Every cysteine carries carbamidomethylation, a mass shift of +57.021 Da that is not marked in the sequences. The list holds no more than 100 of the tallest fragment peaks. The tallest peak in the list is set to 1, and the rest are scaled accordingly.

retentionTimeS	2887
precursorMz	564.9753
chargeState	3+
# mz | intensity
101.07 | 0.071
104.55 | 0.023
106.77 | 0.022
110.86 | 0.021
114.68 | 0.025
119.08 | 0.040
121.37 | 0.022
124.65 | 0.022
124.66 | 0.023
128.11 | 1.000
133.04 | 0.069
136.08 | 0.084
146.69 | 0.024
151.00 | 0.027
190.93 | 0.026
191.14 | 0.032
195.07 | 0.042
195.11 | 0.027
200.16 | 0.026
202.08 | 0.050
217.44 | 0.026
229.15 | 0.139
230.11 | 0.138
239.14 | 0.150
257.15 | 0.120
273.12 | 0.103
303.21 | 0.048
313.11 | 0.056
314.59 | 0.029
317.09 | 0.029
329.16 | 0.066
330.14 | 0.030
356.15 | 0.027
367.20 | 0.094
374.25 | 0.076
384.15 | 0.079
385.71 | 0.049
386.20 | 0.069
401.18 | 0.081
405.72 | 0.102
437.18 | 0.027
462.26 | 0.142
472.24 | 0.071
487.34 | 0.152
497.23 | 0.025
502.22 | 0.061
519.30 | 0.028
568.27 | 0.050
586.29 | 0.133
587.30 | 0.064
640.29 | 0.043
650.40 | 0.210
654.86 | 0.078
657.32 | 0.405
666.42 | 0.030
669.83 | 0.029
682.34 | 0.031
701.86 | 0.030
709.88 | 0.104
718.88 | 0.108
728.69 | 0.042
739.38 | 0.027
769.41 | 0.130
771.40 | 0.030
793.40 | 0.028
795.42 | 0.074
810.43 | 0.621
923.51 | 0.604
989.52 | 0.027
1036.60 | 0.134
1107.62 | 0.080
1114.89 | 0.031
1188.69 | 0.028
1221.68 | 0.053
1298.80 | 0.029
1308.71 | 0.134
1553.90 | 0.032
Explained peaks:
mz,ion
128.11,a1
810.43,y6
923.51,y7
657.32,b6
650.40,y5
487.34,y4
239.14,b2-18
462.26,y7^2
229.15,a2
230.11,internal-TQ
1036.60,y8
1308.71,y11
586.29,b5
769.41,y13^2
257.15,b2
718.88,y12^2
709.88,y12-18^2
273.12,internal-SNA
405.72,y6^2
367.20,b3-18
136.08,immonium Y
401.18,internal-QSNA
1107.62,y9
654.86,y11^2
374.25,y3
101.07,immonium Q
472.24,b4
386.20,internal-SNAI
133.04,immonium C(cam)
1221.68,y10
202.08,internal-SN
568.27,b5-18
303.21,y2
640.29,b6-17
330.14,internal-QSN
793.40,y6-17
Top hit: (ac)-ITQSNAILCYIARK
P(correct): 99%
Molecular formula: C74H125N21O22S
Theoretical neutral mass: 1691.9029 Da
Share of listed intensity explained: 80%
Measured neutral mass: 1691.904 Da
Order not fixed by the main ion series: R13-K14

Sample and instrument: Biological source: Homo sapiens. Digestion: trypsin. The fragments were produced by HCD.